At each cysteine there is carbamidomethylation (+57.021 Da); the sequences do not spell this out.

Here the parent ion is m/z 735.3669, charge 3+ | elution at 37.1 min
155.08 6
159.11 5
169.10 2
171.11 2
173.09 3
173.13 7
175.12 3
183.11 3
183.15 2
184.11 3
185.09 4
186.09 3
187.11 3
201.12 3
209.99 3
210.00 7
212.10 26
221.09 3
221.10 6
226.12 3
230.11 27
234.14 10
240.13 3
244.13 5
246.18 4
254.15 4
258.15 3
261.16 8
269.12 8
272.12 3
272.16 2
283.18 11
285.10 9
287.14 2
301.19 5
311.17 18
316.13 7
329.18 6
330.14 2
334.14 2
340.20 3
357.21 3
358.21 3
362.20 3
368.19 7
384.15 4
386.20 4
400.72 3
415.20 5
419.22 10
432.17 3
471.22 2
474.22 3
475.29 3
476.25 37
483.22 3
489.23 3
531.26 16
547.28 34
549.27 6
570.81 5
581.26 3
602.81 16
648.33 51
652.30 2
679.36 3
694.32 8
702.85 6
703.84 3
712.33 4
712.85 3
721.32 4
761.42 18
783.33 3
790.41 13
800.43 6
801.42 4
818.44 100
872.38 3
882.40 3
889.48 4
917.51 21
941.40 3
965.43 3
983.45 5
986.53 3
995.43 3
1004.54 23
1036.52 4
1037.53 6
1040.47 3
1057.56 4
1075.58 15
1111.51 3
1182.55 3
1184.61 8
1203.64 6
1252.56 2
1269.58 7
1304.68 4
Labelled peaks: 234.14 (y2 +SK), 362.20 (y3 +Q), 419.22 (y4 +G), 476.25 (y5 +G), 547.28 (y6 +A), 648.33 (y7 +T), 761.42 (y8 +L), 818.44 (y9 +G), 917.51 (y10 +V), 1004.54 (y11 +S), 1075.58 (y12 +A), 1203.64 (y13 +Q), 1304.68 (y14 +T), 230.11 (b3 +GAT), 329.18 (b4 +V), 386.20 (b5 +G), 549.27 (b6 +Y), 712.33 (b7 +Y), 173.09 (y3-17(2+)), 800.43 (y9-18), 400.72 (y9-18(2+)), 986.53 (y11-18), 1057.56 (y12-18), 212.10 (b3-18), 311.17 (b4-18), 368.19 (b5-18), 531.26 (b6-18), 694.32 (b7-18), 882.40 (b9-18), 983.45 (b10-18), 1111.51 (b11-18), 1182.55 (b12-18), 1269.58 (b13-18), 301.19 (a4), 358.21 (a5), 159.11 (SV-28 internal), 169.10 (SV-18 internal), 171.11 (GL internal), 173.13 (TV-28 internal), 183.11 (TV-18 internal), 186.09 (GQ internal), 187.11 (SV internal), 201.12 (TV internal), 221.09 (GY internal), 226.12 (SVG-18 internal), 240.13 (TVG-18 internal), 244.13 (SVG internal), 254.15 (ATV-18 internal), 258.15 (TVG internal), 269.12 (QAS-18 internal), 272.16 (ATV internal), 287.14 (QAS internal), 330.14 (GGQS internal), 357.21 (SVGL internal), 384.15 (GYY internal), 483.22 (VGYY internal)
Potential peptides:
#1 GATVGYYSTTQASVGLTAGGQSK 99%
Molecular formula: C94H150N26O35
Calculated monoisotopic mass: 2203.0757 Da
Error: +1.4 ppm
Intensity explained: 74%
Backbone bonds with an ion: 18 of 22
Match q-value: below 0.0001
Protein match: Ysc84 actin-binding domain-containing protein (H16_A0495, Q0KEC6)
Location: 97-119
Measured neutral mass: 2203.079 Da
Order taken from the database: G1-T3, S8-T9, S22-K23

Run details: The specimen is from Cupriavidus necator H16. Recorded for this sample: strain: H16 (DSM 428); genome: GCA_000009285.2; material: whole cells; setting: chemostat steady state; medium: minimal medium, ammonium limitation (fructose carbon source); dilution rate: 0.20 per hour. Protease for the digest: trypsin. These are HCD spectra acquired on Q Exactive HF.